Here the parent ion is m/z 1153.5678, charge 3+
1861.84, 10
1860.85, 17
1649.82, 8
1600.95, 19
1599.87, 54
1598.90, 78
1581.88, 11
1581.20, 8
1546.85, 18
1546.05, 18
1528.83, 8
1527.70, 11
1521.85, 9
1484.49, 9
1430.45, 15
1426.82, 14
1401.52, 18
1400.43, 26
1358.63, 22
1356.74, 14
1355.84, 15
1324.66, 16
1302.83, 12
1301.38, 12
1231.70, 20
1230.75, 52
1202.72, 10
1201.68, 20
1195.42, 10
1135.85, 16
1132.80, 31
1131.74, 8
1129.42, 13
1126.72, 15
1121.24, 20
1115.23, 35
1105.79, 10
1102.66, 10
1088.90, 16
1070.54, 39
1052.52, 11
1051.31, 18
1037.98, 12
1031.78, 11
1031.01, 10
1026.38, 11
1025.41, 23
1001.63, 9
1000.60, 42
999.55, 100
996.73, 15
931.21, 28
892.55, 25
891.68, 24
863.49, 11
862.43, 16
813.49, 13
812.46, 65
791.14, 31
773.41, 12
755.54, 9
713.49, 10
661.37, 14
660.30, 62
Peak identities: {"y_6": 660.30, "y_7": 773.41, "y_9": 999.55, "y_10": 1070.54, "y_13": 1358.63, "y_17": 1860.85, "y_17²⁺": 931.21, "b_4": 713.49, "b_5": 812.46, "b_10": 1355.84, "b_11": 1426.82, "b_12": 1527.70, "b_13": 1598.90, "b_17²⁺": 1051.31, "b_19²⁺": 1115.23, "b_20²⁺": 1195.42, "b_21²⁺": 1230.75, "b_24²⁺": 1400.43, "y_6+i": 661.37, "b_5+i": 813.49, "y_9+i": 1000.60, "b_10+i": 1356.74, "b_12+i": 1528.83, "b_13+i": 1599.87, "y_17+i": 1861.84}
Peptide call: (tmtpro)-SSSFVPSPYVATAPELYGAC(cam)APELPGESDR
Conf.: near certain, 99%
Mods: a TMTpro tag on the N-terminus and carbamidomethylation on C20; Elemental formula: C147[13C]7H233N35[15N]2O51S; Share of listed intensity explained: 57%; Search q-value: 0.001; Precursor neutral mass: 3457.682 Da; Stretches of unproven order: S1-F4, P6-V10, P14-Y17, G18-A19, P22-E23, P25-R30

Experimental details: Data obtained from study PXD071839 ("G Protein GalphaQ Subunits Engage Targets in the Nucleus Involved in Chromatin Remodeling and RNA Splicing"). The sample material stems from Homo sapiens. Proximity labeling screen to identify signaling partners of the G protein alpha subunit Galphaq in HEK293A cells using TurboID fused to wild-type or constitutively active (Q209L) Galphaq, with a plasma membrane-targeted TurboID-CaaX as a non-specific control, each in triplicate. Biotinylated proteins were captured by streptavidin and quantified by TMT10plex multiplexed LC-MS/MS. The protein sample was treated with trypsin for digestion. Mass spectrometer Orbitrap Fusion, fragmentation CID. Expect fragment mass errors of up to 0.5 m/z.